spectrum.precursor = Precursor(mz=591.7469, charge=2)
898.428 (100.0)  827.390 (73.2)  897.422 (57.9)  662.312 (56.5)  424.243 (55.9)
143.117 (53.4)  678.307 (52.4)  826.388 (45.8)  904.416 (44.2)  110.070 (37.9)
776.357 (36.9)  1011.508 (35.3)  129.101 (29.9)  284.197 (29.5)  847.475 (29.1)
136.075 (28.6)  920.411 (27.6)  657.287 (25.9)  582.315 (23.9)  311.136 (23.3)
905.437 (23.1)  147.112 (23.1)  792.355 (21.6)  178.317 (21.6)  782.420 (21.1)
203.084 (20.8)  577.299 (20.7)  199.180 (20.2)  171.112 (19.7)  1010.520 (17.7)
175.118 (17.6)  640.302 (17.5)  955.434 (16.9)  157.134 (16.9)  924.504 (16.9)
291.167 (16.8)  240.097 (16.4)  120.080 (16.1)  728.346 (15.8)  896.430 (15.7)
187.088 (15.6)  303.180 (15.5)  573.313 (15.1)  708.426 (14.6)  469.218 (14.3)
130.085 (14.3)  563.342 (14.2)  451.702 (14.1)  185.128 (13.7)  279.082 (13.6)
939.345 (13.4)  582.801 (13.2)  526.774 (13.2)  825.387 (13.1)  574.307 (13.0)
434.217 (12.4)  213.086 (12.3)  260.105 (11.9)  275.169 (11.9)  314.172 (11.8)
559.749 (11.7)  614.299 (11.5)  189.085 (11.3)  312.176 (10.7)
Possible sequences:
  M(+15.99)MQNPMMQR, probability 60%
  MM(+15.99)QNPMMQR, probability 30%
Organism: Rhodotorula toruloides
Fragment matches under the best match: {"y1+": 175.118, "b2+": 279.082, "y2+": 303.180, "y3+": 434.217, "precursor-CH4SO++": 559.749, "y5+": 662.312, "y6+": 776.357, "y7+": 904.416}

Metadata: Species listed for the study: Yarrowia lipolytica and Rhodotorula toruloides. The peptides result from digestion with trypsin. The technique used to fragment the peptides was HCD.